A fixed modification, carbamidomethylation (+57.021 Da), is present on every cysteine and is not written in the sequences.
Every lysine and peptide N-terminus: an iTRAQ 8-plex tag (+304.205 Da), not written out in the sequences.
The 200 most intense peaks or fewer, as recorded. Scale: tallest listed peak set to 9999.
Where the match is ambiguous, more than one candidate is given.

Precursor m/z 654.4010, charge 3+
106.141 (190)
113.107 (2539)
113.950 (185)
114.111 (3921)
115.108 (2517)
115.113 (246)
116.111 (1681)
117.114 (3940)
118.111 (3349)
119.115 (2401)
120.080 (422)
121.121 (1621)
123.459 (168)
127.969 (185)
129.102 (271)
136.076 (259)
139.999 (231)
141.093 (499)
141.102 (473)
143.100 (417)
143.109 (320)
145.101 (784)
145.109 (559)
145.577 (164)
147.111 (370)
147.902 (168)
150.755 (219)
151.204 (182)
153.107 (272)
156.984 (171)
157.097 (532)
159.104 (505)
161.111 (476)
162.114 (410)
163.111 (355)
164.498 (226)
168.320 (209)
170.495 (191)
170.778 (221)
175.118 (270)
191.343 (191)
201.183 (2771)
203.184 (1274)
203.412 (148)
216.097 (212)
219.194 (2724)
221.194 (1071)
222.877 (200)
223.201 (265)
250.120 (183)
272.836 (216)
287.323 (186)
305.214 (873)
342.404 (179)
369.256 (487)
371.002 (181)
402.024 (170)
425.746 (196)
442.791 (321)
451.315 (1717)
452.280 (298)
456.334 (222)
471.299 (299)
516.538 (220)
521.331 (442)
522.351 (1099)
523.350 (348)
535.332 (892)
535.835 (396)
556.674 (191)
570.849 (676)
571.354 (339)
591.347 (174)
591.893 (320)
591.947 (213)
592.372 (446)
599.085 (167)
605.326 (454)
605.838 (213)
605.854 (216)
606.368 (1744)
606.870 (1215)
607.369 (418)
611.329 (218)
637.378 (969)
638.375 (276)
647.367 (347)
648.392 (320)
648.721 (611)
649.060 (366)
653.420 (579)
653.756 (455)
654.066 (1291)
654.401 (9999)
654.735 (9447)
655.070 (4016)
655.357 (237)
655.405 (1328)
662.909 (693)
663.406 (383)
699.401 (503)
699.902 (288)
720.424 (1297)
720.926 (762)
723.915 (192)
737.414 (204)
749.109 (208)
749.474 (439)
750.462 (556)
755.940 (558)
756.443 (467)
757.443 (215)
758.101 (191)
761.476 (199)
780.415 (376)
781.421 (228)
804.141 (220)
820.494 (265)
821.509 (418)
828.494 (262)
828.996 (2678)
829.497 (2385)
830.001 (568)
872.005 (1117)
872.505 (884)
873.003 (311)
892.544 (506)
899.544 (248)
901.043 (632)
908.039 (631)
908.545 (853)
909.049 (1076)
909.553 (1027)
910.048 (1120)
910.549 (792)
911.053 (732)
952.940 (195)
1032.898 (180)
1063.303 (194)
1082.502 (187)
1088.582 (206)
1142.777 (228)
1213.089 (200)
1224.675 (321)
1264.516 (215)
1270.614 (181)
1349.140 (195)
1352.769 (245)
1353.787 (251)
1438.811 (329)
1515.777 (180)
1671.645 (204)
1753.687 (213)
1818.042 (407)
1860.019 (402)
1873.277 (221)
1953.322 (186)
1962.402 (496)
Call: KFGQAAIDAK (high, 99%)
Molecular formula: C68[13C]21H149N22[15N]3O23
Monoisotopic mass: 1960.1874 Da
Precursor error: -3.2 ppm
Stretches of unproven order: none
Fragment ions: 451.315 y1; 522.351 y2; 637.378 y3; 750.462 y4; 1224.675 y9; 369.256 b1^2+; 442.791 b2^2+; 471.299 b3^2+; 535.332 b4^2+; 570.849 b5^2+; 606.368 b6^2+; 662.909 b7^2+; 720.424 b8^2+; 755.940 b9^2+; 648.392 parent-18^3+; 648.721 parent-17^3+; 654.401 parent^3+; 305.214 intact tag; 113.107 tag reporter; 114.111 tag reporter; 115.108 tag reporter; 115.113 tag reporter; 116.111 tag reporter; 117.114 tag reporter; 118.111 tag reporter; 119.115 tag reporter; 121.121 tag reporter; 523.350 y2 iso1; 535.835 b4^2+ iso1; 571.354 b5^2+ iso1; 606.870 b6^2+ iso1; 607.369 b6^2+ iso2; 638.375 y3 iso1; 649.060 parent-17^3+ iso1; 654.735 parent^3+ iso1; 655.070 parent^3+ iso2; 655.405 parent^3+ iso3; 663.406 b7^2+ iso1; 720.926 b8^2+ iso1; 756.443 b9^2+ iso1

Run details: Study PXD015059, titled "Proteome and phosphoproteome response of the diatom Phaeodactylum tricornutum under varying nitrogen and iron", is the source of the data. The specimen is from Phaeodactylum tricornutum. The sample: material: cells; fraction: fraction 1. Data were collected on LTQ Orbitrap Velos.